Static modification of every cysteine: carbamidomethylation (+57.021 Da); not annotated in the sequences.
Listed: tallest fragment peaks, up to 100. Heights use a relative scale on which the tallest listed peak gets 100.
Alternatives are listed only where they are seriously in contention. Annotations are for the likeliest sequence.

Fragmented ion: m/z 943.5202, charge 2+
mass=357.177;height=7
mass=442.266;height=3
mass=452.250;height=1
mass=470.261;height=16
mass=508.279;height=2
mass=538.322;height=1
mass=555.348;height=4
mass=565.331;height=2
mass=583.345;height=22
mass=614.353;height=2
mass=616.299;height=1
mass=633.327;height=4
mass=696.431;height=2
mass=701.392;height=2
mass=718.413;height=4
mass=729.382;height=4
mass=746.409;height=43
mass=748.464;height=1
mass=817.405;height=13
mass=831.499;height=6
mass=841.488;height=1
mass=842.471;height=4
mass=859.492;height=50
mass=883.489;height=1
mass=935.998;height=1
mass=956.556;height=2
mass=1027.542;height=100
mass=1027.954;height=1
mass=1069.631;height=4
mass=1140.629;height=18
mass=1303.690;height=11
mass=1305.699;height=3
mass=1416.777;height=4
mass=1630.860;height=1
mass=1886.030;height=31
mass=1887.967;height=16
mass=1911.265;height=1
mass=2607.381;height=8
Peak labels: 817.405 [y6] | 1027.542 [y8] | 1140.629 [y9] | 1303.690 [y10] | 1416.777 [y11] | 357.177 [b3] | 470.261 [b4] | 583.345 [b5] | 746.409 [b6] | 859.492 [b7] | 1069.631 [b9] | 452.250 [b4-H2O] | 565.331 [b5-H2O] | 729.382 [b6-NH3] | 841.488 [b7-H2O] | 842.471 [b7-NH3] | 442.266 [a4] | 555.348 [a5] | 718.413 [a6] | 831.499 [a7] | 1886.030 [precursor]
What it could be:
  LDQLIYIPLPDEK[hydroxyisobutyryl]SR (0.90)
Modifications: hydroxyisobutyrylation on K13
Molecular formula: C86H140N20O27
Theoretical neutral mass: 1885.0197 Da
Error: +3.3 ppm
Matched intensity: 87%
Bonds covered: 6 of 14
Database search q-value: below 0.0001
From protein: Transitional endoplasmic reticulum ATPase (Vcp, Q01853)
Position in protein: 639-653
Measured neutral mass: 1885.026 Da

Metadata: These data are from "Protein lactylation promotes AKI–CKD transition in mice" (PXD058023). Species of origin: Mus musculus. Sample conditions: material: kidney. Proteins were subjected to digestion with trypsin. The experiment used timsTOF Pro as its mass spectrometer. Fragment peaks have been charge-reduced to 1+ wherever their charge could be determined.